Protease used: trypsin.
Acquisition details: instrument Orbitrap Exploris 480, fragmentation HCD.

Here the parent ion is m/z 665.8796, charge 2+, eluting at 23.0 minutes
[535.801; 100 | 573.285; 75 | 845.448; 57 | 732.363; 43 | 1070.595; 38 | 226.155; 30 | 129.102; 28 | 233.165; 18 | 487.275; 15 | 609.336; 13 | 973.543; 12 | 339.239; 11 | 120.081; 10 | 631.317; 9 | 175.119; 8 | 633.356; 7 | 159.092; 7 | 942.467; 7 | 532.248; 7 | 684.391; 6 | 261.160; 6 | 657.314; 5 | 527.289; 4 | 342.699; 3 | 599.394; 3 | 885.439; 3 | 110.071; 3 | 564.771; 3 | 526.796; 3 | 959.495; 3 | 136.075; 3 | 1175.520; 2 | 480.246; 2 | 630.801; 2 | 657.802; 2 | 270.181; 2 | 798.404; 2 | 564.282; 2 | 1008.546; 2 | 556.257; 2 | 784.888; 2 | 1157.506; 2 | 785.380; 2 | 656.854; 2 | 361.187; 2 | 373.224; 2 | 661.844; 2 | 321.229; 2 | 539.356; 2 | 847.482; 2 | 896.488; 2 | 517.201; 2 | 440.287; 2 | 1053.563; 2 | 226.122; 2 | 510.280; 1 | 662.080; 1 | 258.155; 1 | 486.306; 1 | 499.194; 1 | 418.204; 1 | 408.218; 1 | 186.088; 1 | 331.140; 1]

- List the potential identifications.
  LFPKITVNNER (99%)

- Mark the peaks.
  y9++ (535.801), y7 (845.448), y6 (732.363), y9 (1070.595), internal PK (226.155), a2 (233.165), y8++ (487.275), y10++ (609.336), y8 (973.543), internal PKI (339.239), imm. F (120.081), y5 (631.317), y1 (175.119), y4 (532.248), b2 (261.160), y9-NH3++ (527.289), b5 (599.394), y9-H2O++ (526.796), internal FPK (373.224), internal PKITV (539.356), internal PKIT (440.287), y9-NH3 (1053.563), b4 (486.306), y3 (418.204)